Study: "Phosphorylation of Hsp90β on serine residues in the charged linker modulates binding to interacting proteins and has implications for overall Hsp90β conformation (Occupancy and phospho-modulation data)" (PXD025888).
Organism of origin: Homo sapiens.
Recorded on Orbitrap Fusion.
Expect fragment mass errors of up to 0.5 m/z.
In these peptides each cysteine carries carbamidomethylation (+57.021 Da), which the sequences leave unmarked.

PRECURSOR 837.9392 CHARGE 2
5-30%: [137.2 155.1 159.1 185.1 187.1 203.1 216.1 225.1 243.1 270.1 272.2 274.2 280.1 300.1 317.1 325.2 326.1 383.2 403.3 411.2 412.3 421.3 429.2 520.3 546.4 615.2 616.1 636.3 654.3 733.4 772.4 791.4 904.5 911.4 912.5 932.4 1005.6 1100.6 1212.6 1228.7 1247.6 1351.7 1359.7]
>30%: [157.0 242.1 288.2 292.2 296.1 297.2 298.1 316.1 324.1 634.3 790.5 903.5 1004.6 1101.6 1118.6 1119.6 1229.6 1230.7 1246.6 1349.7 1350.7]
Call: EWIQNTLGVNVEHK[+8.0142]
Posterior probability: 0.99
Elemental formula: C68[13C]6H115N19[15N]2O23
Precursor error: +1.3 ppm
Intensity explained: 56%
Taxon: Homo sapiens
Measured neutral mass: 1673.864 Da
Peak annotations: 155.1: y1, 159.1: immonium W, 274.2: y2-H2O, 288.2: a2, 292.2: y2, 298.1: b2-H2O, 316.1: b2, 403.3: y3-H2O, 411.2: b3-H2O, 421.3: y3, 429.2: b3, 520.3: y4, 634.3: y5, 654.3: b5-NH3, 733.4: y6, 772.4: b6, 790.5: y7, 791.4: y7 13C, 903.5: y8, 904.5: y8 13C, 1004.6: y9, 1005.6: y9 13C, 1101.6: y10-NH3, 1118.6: y10, 1119.6: y10 13C, 1228.7: y11-H2O, 1246.6: y11, 1247.6: y11 13C, 1359.7: y12